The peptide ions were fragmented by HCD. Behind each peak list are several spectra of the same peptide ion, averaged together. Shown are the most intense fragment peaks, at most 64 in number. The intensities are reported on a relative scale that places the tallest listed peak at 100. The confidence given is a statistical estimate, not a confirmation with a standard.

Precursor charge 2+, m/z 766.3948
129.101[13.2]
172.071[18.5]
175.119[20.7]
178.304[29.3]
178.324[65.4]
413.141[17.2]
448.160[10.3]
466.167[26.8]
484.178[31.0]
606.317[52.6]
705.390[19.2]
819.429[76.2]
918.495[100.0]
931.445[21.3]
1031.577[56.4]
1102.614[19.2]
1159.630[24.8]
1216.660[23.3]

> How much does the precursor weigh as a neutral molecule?
Using (m/z − 1.00728) × 2, the mass is 1530.775 Da.

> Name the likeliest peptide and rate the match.
NGGSGGAIVNVSSVASR (99%)

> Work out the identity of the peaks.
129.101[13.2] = ?
172.071[18.5] = b2
175.119[20.7] = y1
178.304[29.3] = ?
178.324[65.4] = ?
413.141[17.2] = b6-NH3
448.160[10.3] = ?
466.167[26.8] = ?
484.178[31.0] = b7-NH3
606.317[52.6] = y6
705.390[19.2] = y7
819.429[76.2] = y8
918.495[100.0] = y9
931.445[21.3] = ?
1031.577[56.4] = y10
1102.614[19.2] = y11
1159.630[24.8] = y12
1216.660[23.3] = y13